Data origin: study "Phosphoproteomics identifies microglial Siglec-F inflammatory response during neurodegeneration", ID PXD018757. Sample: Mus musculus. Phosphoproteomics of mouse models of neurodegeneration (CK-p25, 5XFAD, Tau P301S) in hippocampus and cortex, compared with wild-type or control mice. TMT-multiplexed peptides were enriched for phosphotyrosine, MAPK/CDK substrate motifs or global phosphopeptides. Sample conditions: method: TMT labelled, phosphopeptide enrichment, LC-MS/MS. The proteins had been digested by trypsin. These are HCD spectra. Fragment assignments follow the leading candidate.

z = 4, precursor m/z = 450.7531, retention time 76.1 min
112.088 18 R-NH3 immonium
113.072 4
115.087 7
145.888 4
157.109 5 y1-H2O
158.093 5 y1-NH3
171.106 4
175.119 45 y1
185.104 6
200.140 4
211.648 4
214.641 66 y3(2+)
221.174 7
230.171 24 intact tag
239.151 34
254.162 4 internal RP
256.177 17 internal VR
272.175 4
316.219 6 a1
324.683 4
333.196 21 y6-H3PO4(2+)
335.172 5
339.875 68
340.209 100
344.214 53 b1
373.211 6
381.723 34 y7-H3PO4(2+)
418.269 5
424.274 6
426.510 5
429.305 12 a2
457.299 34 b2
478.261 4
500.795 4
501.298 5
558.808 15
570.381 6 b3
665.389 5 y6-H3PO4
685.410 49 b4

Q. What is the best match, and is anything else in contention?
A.
1. [TMT6plex]-NILDVRPPAS[Phospho]PRR (confident, 99%)

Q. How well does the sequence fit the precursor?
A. The deviation from the calculated m/z of 450.7515 is +3.5 ppm.

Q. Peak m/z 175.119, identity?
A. m/z 175.119 = y1; the last residue (R), charge 1+.